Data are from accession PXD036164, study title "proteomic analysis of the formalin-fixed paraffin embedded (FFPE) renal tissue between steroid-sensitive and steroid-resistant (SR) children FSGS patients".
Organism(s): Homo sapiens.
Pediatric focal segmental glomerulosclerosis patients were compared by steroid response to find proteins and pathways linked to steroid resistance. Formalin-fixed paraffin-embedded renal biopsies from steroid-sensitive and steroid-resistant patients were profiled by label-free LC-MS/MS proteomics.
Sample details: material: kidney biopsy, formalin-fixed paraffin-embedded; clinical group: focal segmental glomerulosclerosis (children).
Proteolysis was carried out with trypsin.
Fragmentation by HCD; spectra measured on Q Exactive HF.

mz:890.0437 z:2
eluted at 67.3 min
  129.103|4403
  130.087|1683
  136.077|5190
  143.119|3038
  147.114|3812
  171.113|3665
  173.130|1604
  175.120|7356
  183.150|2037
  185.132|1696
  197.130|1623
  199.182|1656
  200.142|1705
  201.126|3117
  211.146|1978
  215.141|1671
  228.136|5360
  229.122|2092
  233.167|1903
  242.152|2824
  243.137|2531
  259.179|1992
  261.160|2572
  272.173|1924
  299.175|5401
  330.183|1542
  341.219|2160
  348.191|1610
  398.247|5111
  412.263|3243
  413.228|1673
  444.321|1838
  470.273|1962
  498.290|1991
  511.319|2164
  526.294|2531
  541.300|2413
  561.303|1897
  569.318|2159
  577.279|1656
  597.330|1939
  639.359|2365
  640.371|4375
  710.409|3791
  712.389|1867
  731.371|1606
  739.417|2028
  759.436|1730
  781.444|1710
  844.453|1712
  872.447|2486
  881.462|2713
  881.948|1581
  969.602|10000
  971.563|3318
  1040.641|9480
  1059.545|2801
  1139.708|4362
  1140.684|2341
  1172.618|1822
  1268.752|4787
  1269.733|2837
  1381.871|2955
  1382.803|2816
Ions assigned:
| m/z | ion |
|---|---|
| 969.602 | y9 |
| 1040.641 | y10 |
| 299.175 | int(AAK(fo)) |
| 398.247 | b4 |
| 1268.752 | y12 |
| 129.103 | y1-H2O |
| 640.371 | b6 |
| 1139.708 | y11 |
| 147.114 | y1 |
| 171.113 | b2 |
| 143.119 | a2 |
| 242.152 | b3 |
| 341.219 | int(AK(fo)L) |
| 444.321 | y4 |
| 130.087 | y1-NH3 |
Sequence: VAAK(fo)LEVAPISDIIAIK - 90%
Precursor error: +9.8 ppm
Protein match: Electron transfer flavoprotein subunit alpha, mitochondrial (ETFA, P13804)
Position in protein: 123-139
Protein's organism: Homo sapiens